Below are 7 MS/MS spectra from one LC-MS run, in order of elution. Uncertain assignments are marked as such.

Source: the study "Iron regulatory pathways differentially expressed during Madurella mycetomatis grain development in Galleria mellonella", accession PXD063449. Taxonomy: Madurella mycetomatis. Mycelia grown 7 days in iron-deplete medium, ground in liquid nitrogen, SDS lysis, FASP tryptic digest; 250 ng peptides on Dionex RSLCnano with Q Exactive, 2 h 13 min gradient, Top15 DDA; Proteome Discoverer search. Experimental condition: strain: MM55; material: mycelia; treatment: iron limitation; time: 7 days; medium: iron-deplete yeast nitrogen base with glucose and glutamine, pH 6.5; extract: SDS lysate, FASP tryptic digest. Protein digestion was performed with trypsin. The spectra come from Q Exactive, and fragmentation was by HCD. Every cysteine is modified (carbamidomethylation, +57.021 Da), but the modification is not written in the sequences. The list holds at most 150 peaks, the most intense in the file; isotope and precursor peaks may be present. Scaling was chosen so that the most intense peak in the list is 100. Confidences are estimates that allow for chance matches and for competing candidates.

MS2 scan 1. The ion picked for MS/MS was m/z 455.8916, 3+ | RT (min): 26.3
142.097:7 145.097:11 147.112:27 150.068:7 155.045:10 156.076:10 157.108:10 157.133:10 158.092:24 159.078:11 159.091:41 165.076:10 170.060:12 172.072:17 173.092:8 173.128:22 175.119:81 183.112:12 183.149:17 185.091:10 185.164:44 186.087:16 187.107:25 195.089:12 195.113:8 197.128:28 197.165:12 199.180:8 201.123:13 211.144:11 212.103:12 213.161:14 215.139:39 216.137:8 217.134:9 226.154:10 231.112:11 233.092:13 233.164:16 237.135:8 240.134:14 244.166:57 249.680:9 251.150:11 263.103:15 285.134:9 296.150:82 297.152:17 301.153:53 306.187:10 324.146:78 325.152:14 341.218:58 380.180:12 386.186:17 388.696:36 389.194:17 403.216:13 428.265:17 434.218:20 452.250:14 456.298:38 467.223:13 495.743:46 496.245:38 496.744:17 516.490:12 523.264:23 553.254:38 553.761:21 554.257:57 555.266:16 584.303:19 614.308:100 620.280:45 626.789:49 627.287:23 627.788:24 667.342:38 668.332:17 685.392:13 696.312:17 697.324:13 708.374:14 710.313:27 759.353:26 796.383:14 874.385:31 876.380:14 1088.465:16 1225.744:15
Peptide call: IFDVDRGECVR
Conf.: 98%
Runners-up: none close
Share of listed intensity explained: 28%
Bonds covered: 7 of 10
Taxon: Madurella mycetomatis
Peaks accounted for: 175.119 (y1+); 434.218 (y3+); 620.280 (y5+); 388.696 (y6++); 495.743 (y8++); 553.254 (y9++); 626.789 (y10++); 157.108 (y1-H2O+); 158.092 (y1-NH3+); 759.353 (y6-NH3+); 380.180 (y6-NH3++); 874.385 (y7-NH3+); 1088.465 (y9-NH3+); 233.164 (a2+); 389.194 (y6++ iso1); 496.245 (y8++ iso1); 496.744 (y8++ iso2); 553.761 (y9++ iso1); 627.287 (y10++ iso1); 627.788 (y10++ iso2)

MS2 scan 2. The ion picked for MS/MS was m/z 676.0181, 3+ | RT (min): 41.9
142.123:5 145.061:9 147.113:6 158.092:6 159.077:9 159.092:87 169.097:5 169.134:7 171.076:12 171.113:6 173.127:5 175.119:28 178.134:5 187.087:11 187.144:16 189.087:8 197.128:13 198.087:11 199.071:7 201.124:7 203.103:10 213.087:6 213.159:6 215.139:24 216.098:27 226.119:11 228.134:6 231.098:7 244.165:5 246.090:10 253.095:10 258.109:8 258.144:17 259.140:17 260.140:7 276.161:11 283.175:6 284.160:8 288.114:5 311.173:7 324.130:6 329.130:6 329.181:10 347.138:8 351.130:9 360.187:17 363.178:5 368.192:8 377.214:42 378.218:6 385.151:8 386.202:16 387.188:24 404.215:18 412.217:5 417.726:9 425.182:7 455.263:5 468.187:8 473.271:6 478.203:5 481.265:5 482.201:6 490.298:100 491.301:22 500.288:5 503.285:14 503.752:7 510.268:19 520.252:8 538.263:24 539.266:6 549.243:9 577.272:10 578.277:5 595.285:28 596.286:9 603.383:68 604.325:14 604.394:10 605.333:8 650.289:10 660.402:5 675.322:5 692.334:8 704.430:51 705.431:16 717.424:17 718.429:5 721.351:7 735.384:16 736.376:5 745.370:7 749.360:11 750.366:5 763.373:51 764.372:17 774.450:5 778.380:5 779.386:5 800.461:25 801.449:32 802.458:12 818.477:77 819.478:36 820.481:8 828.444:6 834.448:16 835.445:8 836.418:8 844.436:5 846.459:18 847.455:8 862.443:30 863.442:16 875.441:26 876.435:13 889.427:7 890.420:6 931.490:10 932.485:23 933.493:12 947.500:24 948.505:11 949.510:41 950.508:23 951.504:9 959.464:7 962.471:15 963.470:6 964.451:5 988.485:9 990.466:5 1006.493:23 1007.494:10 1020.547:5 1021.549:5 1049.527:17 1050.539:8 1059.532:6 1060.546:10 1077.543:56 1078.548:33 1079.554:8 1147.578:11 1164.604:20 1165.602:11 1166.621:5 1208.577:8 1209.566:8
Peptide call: unknown

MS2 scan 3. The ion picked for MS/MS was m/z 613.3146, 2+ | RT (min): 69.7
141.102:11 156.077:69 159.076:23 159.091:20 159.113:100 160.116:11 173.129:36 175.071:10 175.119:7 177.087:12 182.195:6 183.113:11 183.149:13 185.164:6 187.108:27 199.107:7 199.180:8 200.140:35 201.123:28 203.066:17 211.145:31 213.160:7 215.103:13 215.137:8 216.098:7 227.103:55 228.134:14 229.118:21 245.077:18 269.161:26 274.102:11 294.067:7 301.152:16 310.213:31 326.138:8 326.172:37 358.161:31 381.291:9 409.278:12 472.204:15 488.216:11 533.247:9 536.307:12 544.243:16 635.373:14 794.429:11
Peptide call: no peptide assigned

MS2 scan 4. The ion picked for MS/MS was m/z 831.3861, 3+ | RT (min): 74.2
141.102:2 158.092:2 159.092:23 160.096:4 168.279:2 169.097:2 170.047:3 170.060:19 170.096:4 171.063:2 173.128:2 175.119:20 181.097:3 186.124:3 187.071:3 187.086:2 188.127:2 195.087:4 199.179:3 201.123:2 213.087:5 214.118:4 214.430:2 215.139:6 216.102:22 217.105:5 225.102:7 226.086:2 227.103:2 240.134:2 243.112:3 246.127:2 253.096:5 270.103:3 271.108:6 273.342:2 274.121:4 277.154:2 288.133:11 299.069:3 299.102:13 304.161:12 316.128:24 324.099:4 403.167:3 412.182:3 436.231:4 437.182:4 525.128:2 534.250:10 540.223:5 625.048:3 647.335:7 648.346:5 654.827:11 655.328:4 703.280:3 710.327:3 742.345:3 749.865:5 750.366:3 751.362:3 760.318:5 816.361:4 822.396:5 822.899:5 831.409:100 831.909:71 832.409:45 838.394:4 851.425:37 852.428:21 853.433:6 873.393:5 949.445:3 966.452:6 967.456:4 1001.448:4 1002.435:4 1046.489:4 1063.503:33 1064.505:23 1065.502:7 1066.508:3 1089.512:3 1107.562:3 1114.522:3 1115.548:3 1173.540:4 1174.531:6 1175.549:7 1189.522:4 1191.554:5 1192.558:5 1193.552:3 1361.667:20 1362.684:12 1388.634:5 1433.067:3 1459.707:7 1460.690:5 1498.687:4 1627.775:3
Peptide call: none found

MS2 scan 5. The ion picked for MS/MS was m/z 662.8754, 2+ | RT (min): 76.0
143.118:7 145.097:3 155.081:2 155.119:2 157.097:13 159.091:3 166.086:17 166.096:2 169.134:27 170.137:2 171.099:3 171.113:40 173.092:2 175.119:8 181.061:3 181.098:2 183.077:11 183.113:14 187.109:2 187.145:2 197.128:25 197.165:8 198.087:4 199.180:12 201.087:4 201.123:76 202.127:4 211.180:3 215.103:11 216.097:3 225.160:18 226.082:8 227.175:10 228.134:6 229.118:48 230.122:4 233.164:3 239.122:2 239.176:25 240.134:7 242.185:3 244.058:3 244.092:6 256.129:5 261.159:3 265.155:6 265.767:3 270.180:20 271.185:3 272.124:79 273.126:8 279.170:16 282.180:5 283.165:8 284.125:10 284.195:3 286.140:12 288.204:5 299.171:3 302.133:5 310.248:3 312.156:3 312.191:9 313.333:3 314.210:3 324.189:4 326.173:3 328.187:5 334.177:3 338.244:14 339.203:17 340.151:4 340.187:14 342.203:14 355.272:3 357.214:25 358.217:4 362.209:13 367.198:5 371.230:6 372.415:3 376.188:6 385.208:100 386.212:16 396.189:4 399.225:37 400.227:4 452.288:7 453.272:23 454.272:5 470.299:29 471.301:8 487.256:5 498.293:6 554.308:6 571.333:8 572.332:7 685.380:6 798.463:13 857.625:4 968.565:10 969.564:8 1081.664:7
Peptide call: no confident match

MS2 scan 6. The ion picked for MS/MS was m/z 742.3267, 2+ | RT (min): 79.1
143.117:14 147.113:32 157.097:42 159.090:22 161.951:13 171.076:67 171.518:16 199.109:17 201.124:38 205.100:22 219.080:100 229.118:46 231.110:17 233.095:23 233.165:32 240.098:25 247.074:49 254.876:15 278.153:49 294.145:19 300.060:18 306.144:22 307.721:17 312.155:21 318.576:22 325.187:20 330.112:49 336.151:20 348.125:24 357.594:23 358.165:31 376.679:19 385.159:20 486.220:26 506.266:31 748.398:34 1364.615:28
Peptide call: DMTMEQLEDLMK
Conf.: 90%
Runners-up: none close
Share of listed intensity explained: 36%
Bonds covered: 6 of 11
Taxon: Madurella mycetomatis
Peaks accounted for: 147.113 (y1+); 278.153 (y2+); 506.266 (y4+); 748.398 (y6+); 247.074 (b2+); 348.125 (b3+); 330.112 (b3-H2O+); 219.080 (a2+); 486.220 (internal-QLED)

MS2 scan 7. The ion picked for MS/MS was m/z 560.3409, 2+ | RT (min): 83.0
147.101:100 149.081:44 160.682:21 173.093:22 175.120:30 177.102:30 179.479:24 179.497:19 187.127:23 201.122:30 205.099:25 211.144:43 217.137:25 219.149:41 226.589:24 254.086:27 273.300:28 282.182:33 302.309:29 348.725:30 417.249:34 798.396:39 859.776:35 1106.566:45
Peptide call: unassigned